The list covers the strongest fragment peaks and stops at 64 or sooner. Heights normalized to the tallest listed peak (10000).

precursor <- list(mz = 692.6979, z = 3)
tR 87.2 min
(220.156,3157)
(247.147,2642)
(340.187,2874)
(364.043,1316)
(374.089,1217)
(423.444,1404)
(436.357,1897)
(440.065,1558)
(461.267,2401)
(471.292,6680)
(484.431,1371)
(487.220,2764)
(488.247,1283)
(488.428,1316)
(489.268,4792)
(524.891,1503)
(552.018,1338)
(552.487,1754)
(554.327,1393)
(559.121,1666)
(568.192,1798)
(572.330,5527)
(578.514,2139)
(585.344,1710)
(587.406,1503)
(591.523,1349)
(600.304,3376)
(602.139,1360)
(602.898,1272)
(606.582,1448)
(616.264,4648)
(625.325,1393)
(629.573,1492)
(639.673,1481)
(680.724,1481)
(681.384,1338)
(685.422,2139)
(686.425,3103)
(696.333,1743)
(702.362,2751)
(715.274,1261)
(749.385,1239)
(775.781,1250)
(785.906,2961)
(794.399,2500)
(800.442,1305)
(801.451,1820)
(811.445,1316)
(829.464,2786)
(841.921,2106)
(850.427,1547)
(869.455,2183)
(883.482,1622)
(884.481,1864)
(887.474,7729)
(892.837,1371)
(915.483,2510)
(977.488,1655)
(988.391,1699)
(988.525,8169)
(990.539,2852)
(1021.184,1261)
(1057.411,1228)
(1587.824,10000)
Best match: FVLEPELM[Oxidation]LTSDITGPVAK [high]
Monoisotopic mass: 2075.0860 Da; Precursor mass error: -6.8 ppm; Intensity explained: 46%; Backbone bonds with an ion: 9 of 18; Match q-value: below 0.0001; From protein: UDP-glucose ceramide glucosyltransferase-like 1 (UGGT2, A0AAA9RVW3); Protein positions: 1014-1032; Protein's organism: Bos taurus; Observed mass: 2075.072 Da
Peak identities: 1587.824: y15 | 988.525: y10 | 887.474: y9 | 471.292: y5 | 572.330: y6 | 489.268: b4 | 600.304: int(PELM[Oxidation]L) | 785.906: y15-NH3^2 | 340.187: int(LEP) | 487.220: int(PELM[Oxidation]) | 247.147: b2 | 915.483: y17^2 | 685.422: y7 | 883.482: y17-CH4SO^2 | 850.427: y16-NH3^2 | 554.327: y6-H2O | 681.384: y13^2 | 800.442: y8

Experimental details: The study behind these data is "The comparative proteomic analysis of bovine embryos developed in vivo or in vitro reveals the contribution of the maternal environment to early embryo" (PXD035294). Sample organism: Bos taurus. Recorded for this sample: material: pool of 4 embryos; time: 8-12 cell stage. The protein sample was treated with trypsin for digestion. Instrument = timsTOF.